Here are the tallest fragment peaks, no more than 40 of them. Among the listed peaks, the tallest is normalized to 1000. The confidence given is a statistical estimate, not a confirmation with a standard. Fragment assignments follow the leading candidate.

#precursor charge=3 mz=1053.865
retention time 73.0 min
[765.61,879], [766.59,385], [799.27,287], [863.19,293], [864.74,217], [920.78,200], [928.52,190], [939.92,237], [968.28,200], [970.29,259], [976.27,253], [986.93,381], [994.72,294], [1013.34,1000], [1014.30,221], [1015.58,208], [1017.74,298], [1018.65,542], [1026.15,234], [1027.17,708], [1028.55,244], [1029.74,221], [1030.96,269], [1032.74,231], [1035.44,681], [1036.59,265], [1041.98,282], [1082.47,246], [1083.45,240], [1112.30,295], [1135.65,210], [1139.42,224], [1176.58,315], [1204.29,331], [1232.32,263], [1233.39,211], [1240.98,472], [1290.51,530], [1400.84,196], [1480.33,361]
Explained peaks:
y7	765.61
y8	864.74
y12	1400.84
y14^2	799.27
y15^2	863.19
y16^2	920.78
y18^2	1013.34
y20^2	1112.30
y21^2	1176.58
y22^2	1240.98
y23^2	1290.51
y26^2	1480.33
b10	1135.65
y22-H2O^2	1232.32
y7 13C	766.59
Peptide call: TVESYVQ(deam)EVVGQDKPVFMEEVPLAHTAR
Posterior probability: 55%
Alternatives: TVESYVQEVVGQDKPVFMEEVPLAHTAR isolated at M+1 (25%); TVESYVQEVVGQ(deam)DKPVFMEEVPLAHTAR (5%)
Precursor neutral mass: 3158.573 Da

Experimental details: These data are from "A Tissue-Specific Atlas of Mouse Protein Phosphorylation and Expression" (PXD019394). Sampled organism(s): Mus musculus. Sample details: run type: fraction series; material: brain; extract: whole proteome, in-gel tryptic digest; fraction: 5. Cleaved with trypsin. Instrument: LTQ Orbitrap; fragmentation: CID. Expect fragment mass errors of up to 0.5 m/z.